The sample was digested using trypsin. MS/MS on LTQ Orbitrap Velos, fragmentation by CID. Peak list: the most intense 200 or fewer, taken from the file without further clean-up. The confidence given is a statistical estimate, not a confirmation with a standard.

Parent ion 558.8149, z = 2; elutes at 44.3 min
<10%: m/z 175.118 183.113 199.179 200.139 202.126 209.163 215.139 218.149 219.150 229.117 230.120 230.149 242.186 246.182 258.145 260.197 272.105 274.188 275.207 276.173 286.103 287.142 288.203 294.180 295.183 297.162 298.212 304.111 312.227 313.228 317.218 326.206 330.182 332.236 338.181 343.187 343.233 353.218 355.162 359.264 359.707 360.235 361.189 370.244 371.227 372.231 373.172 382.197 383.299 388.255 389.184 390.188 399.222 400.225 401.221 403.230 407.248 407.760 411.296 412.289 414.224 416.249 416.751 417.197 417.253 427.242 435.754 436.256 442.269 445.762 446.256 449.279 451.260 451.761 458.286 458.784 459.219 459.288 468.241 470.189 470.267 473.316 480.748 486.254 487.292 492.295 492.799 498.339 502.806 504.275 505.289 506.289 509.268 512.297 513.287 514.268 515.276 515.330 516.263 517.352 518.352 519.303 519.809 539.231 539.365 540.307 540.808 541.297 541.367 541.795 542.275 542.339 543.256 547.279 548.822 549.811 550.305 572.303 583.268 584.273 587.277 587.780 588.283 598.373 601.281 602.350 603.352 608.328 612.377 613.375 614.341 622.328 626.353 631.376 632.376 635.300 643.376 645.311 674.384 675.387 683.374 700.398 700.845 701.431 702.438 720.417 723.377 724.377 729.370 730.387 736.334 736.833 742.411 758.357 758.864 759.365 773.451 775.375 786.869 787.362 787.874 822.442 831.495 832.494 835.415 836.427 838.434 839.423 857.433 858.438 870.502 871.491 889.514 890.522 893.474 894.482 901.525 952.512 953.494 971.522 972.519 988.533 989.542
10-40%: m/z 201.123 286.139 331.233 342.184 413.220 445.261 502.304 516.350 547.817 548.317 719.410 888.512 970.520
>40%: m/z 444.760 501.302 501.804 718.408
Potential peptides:
  DLGLSDKQIK (prob. 0.99)
PTMs: none | Molecular formula: C48H85N13O17 | Monoisotopic mass: 1115.6186 Da | Mass error: -3.0 ppm | Matched intensity: 66% | Backbone bonds with an ion: 9 of 9 | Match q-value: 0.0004
Marked peaks: y2+ = 260.197, y3+ = 388.255, y4+ = 516.350, y5+ = 631.376, y6+ = 718.408, y6++ = 359.707, y7+ = 831.495, y7++ = 416.249, y8+ = 888.512, y8++ = 444.760, y9++ = 501.302, b2+ = 229.117, b3+ = 286.139, b4+ = 399.222, b5+ = 486.254, b6+ = 601.281, b7+ = 729.370, b8+ = 857.433, b9+ = 970.520, y2-H2O+ = 242.186, y3-H2O+ = 370.244, y3-NH3+ = 371.227, y4-H2O+ = 498.339, y6-H2O+ = 700.398, y7-H2O++ = 407.248, y8-H2O+ = 870.502, y8-NH3+ = 871.491, y8-H2O++ = 435.754, y9-H2O++ = 492.295, b5-H2O+ = 468.241, b6-H2O+ = 583.268, b8-H2O+ = 839.423, b9-H2O+ = 952.512, b9-NH3+ = 953.494, a2+ = 201.123, a3+ = 258.145, p-H2O++ = 549.811, p-NH3++ = 550.305, int GLSD = 373.172, int SDKQ = 459.219, a2+ isotope = 202.126, b2+ isotope = 230.120, b3+ isotope = 287.142, y3-NH3+ isotope = 372.231, b4+ isotope = 400.225, y7++ isotope = 416.751, y7++ 2nd isotope = 417.253, y8-H2O++ isotope = 436.256, y8++ isotope = 445.261, y8++ 2nd isotope = 445.762, y9-H2O++ isotope = 492.799, y9++ isotope = 501.804, y9++ 2nd isotope = 502.304, y9++ 3rd isotope = 502.806, y4+ isotope = 517.352, y4+ 2nd isotope = 518.352, b6-H2O+ isotope = 584.273, y5+ isotope = 632.376, y6+ isotope = 719.410, y6+ 2nd isotope = 720.417, y7+ isotope = 832.494, b8+ isotope = 858.438, y8+ isotope = 889.514, y8+ 2nd isotope = 890.522, b9+ isotope = 971.522, b9+ 2nd isotope = 972.519